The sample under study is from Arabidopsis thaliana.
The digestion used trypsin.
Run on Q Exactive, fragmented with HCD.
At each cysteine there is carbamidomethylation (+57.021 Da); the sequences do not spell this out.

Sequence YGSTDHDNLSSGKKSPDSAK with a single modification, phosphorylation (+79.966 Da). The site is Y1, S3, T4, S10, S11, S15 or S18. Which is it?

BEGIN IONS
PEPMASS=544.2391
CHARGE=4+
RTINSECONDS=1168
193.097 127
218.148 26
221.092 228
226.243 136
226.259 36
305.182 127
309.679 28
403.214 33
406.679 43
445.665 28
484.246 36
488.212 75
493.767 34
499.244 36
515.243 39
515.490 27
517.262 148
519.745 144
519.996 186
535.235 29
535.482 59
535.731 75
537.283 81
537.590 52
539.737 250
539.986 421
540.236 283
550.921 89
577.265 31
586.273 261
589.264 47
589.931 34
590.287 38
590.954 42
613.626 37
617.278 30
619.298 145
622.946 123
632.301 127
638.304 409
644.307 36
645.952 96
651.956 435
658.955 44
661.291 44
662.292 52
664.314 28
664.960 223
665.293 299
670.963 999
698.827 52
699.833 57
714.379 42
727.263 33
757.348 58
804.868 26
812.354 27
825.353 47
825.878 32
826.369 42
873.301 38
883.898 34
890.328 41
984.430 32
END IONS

Putting the modification on S15 matches y3 at 305.182 and y5 at 517.262; putting it on S18 does not. The assignment to S15 agrees with y7^2 at 406.679 and y7 at 812.354, while the assignment to S11 does not. Ion evidence (y7^2 at 406.679 and y7 at 812.354) fits S15, not S10. The answer is S15, corresponding to YGSTDHDNLSSGKKS(+79.97)PDSAK.

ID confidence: high
Annotated peaks: a2 at 193.097 | y2 at 218.148 | b2 at 221.092 | y3 at 305.182 | y7^2 at 406.679 | b8^2 at 445.665 | y10-H3PO4^2 at 493.767 | y9^2 at 499.244 | y5 at 517.262 | precursor-H3PO4^4 at 519.745 | precursor-H3PO4^4+i at 519.996 | y11-H3PO4^2 at 537.283 | precursor-H2O^4 at 539.737 | precursor-NH3^4 at 539.986 | precursor-NH3^4+i at 540.236 | y15^3 at 550.921 | y11-H2O^2 at 577.265 | y11^2 at 586.273 | y16^3 at 589.264 | y17^3 at 622.946 | y18^3 at 651.956 | y19^3 at 670.963 | y13^2 at 699.833 | y7-H3PO4 at 714.379 | y14^2 at 757.348 | y7 at 812.354 | y15^2 at 825.878 | b8-NH3 at 873.301 | b8 at 890.328